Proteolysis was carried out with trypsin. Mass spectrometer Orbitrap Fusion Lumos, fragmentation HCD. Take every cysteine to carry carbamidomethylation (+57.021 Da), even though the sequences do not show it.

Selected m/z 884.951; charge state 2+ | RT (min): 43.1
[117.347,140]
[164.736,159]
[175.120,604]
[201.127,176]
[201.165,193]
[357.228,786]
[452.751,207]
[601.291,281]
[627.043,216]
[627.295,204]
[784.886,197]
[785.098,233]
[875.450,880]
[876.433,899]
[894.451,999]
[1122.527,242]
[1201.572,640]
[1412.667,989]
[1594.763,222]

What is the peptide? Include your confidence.
SLRPNPNDNNMVIER [99%]

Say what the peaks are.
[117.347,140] [?]
[164.736,159] [?]
[175.120,604] [y_1]
[201.127,176] [b_2]
[201.165,193] [?]
[357.228,786] [b_3]
[452.751,207] [?]
[601.291,281] [y_10²⁺]
[627.043,216] [?]
[627.295,204] [b_11²⁺]
[784.886,197] [y_13²⁺]
[785.098,233] [?]
[875.450,880] [y_7]
[876.433,899] [p-NH3²⁺]
[894.451,999] [b_8]
[1122.527,242] [b_10]
[1201.572,640] [y_10]
[1412.667,989] [y_12]
[1594.763,222] [b_14]

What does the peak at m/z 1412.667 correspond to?
Identity of m/z 1412.667: y_12 - the last 12 residues (PNPNDNNMVIER), charge 1+.

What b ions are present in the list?
b2, b3, b8, b10, b11 and b14.